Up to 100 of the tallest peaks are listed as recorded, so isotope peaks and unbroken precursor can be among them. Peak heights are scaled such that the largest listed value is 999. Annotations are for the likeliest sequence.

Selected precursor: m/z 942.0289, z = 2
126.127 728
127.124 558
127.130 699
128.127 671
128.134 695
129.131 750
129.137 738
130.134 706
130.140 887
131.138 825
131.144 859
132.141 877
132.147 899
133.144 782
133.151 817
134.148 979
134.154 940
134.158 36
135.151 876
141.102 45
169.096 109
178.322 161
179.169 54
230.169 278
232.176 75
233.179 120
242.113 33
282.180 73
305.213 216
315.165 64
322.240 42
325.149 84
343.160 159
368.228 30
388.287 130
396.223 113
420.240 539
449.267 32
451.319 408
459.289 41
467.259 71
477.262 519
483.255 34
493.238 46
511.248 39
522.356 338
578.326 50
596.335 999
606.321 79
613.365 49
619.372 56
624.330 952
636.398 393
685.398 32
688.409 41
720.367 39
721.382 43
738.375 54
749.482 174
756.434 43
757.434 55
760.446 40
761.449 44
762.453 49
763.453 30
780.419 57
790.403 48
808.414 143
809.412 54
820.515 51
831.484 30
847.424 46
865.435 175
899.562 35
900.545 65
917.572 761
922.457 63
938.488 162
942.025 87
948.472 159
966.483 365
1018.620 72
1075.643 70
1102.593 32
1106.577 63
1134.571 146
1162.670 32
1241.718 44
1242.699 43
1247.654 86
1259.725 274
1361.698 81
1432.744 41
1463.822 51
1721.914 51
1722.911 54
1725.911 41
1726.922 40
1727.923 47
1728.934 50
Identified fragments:
451.319 y1
522.356 y2
636.398 y3
749.482 y4
820.515 y5
917.572 y6
459.289 y6++
1018.620 y7
1075.643 y8
1162.670 y9
1259.725 y10
1463.822 y12
420.240 b1
477.262 b2
624.330 b3
721.382 b4
808.414 b5
865.435 b6
966.483 b7
1134.571 b9
1247.654 b10
1361.698 b11
1432.744 b12
619.372 y3-NH3
900.545 y6-NH3
1241.718 y10-H2O
1242.699 y10-NH3
606.321 b3-H2O
790.403 b5-H2O
847.424 b6-H2O
948.472 b7-H2O
449.267 a2
596.335 a3
780.419 a5
938.488 a7
1106.577 a9
942.025 precursor++
141.102 internal PA-CO
169.096 internal PA
242.113 internal PSG
282.180 internal PAL
343.160 internal PSGT
396.223 internal PALN
467.259 internal PALNA
511.248 internal PSGTPA
305.213 cleaved tag
126.127 reporter
127.124 reporter
127.130 reporter
128.127 reporter
128.134 reporter
129.131 reporter
129.137 reporter
130.134 reporter
130.140 reporter
131.138 reporter
131.144 reporter
132.141 reporter
132.147 reporter
133.144 reporter
133.151 reporter
134.148 reporter
134.154 reporter
134.158 reporter
135.151 reporter
809.412 b5 iso1
Match: (+304.21)-DGFPSGTPALNAK(+304.21)
Confidence: very high
Alternative assignments: none close
Molecular formula: C72[13C]14H137N17[15N]4O25; Monoisotopic mass: 1882.0446 Da; Error: -0.7 ppm; Cleavages seen: 12 of 12; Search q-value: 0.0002; Protein match: Serine/threonine-protein kinase PAK 2 (PAK2, Q13177); Location: 148-160; Neutral mass: 1882.043 Da

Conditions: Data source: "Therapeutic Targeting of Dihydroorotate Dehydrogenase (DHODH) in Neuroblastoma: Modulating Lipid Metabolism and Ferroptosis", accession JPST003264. The analysed material came from Homo sapiens. For digestion, trypsin was used. Instrument: Orbitrap Fusion Lumos (fragmentation by HCD).